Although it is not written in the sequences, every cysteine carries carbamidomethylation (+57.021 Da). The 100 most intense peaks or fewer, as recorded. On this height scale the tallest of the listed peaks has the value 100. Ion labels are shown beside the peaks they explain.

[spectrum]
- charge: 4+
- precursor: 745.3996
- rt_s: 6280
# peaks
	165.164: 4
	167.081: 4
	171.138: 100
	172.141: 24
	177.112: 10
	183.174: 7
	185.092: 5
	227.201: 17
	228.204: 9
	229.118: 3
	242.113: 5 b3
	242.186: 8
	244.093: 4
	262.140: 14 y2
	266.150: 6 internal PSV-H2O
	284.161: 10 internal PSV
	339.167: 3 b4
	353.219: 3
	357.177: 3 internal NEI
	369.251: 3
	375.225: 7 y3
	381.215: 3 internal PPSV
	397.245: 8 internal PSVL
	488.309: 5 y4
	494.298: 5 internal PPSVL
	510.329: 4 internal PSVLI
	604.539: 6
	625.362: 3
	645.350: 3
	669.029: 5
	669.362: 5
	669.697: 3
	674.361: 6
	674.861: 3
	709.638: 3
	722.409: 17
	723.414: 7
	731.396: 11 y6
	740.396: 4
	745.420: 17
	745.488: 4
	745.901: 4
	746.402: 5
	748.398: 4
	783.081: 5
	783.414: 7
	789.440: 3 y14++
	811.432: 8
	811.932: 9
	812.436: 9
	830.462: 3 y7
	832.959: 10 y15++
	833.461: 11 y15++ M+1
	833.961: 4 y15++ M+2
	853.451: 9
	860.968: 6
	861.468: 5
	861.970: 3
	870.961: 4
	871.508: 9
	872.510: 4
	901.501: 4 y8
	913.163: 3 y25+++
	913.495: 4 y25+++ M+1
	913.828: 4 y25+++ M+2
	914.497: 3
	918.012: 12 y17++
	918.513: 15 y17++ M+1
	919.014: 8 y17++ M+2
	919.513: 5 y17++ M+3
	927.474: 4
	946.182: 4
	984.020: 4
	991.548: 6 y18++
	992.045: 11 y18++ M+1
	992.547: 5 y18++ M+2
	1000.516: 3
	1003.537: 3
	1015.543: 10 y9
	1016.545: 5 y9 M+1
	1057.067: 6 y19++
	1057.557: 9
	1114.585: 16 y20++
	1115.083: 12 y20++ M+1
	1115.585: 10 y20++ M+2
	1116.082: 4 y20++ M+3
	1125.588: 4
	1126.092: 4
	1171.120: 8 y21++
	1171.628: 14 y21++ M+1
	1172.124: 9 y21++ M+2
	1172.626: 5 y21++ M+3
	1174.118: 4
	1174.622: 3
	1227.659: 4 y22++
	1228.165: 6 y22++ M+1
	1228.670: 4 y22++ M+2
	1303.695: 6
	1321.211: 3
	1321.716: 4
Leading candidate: SGPPSVLIDMFGISARHVVNAVNEILKD
Probability correct: 99%
Bonds covered: 17 of 27
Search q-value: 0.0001
Organism: Drosophila melanogaster
Neutral mass: 2977.569 Da

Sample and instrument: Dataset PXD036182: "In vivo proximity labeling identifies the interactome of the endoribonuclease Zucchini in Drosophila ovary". Sample from Drosophila melanogaster. Conditions of this sample: material: ovary; genotype: transgenic Zucchini-TurboID; treatment: bait: Zucchini-TurboID; extract: streptavidin-enriched biotinylated peptides. Protease used: trypsin. Acquisition: HCD on Orbitrap Eclipse.